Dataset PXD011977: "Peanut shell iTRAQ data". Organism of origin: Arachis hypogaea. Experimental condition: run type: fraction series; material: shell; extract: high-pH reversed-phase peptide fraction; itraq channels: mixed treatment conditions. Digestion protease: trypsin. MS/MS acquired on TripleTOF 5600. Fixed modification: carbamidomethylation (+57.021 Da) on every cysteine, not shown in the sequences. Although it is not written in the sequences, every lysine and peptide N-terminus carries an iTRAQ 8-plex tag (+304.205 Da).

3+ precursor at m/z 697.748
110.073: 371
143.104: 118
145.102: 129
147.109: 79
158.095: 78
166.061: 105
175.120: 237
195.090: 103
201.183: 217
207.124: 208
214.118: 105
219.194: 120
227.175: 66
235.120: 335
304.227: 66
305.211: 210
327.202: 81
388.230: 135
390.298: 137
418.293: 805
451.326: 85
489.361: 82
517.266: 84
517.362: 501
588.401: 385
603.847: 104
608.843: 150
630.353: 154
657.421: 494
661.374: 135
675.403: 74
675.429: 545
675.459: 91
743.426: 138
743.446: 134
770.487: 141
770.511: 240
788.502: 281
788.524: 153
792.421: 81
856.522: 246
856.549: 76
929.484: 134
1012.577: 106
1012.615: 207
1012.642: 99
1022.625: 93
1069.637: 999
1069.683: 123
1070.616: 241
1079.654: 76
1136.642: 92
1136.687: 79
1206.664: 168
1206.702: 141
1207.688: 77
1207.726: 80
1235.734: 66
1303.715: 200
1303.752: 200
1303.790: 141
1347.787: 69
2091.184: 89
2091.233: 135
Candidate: LVASLPHGGVLLLENVR
Match probability: 0.99
Also possible: -
Modified residues: only the fixed ones; Calculated mass: 2090.2519 Da; Share of listed intensity explained: 67%; Cleavages seen: 15 of 16; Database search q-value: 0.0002; Organism: Arachis hypogaea; Measured neutral mass: 2090.222 Da; Order taken from the database: N15-V16
Marked peaks:
110.073: 371 "immonium H"
143.104: 118 "none"
145.102: 129 "none"
147.109: 79 "none"
158.095: 78 "y(1)-NH3"
166.061: 105 "none"
175.120: 237 "y(1)"
195.090: 103 "none"
201.183: 217 "none"
207.124: 208 "int. PH-CO"
214.118: 105 "int. NV"
219.194: 120 "none"
227.175: 66 "int. LL"
235.120: 335 "int. PH"
304.227: 66 "none"
305.211: 210 "cleaved tag"
327.202: 81 "int. GGVL"
388.230: 135 "y(3)"
390.298: 137 "a(1)"
418.293: 805 "b(1)"
451.326: 85 "none"
489.361: 82 "a(2)"
517.266: 84 "y(4)"
517.362: 501 "b(2)"
588.401: 385 "b(3)"
603.847: 104 "y(11)++"
608.843: 150 "none"
630.353: 154 "y(5)"
657.421: 494 "b(4)-H2O"
661.374: 135 "none"
675.403: 74 "none"
675.429: 545 "b(4)"
675.459: 91 "none"
743.426: 138 "y(14)-H2O++"
743.446: 134 "y(6)"
770.487: 141 "none"
770.511: 240 "b(5)-H2O"
788.502: 281 "none"
788.524: 153 "b(5)"
792.421: 81 "none"
856.522: 246 "y(7)"
856.549: 76 "none"
929.484: 134 "none"
1012.577: 106 "none"
1012.615: 207 "y(9)"
1012.642: 99 "none"
1022.625: 93 "b(7)"
1069.637: 999 "y(10)"
1069.683: 123 "none"
1070.616: 241 "none"
1079.654: 76 "b(8)"
1136.642: 92 "none"
1136.687: 79 "b(9)"
1206.664: 168 "none"
1206.702: 141 "y(11)"
1207.688: 77 "none"
1207.726: 80 "none"
1235.734: 66 "b(10)"
1303.715: 200 "none"
1303.752: 200 "y(12)"
1303.790: 141 "none"
1347.787: 69 "none"
2091.184: 89 "none"
2091.233: 135 "none"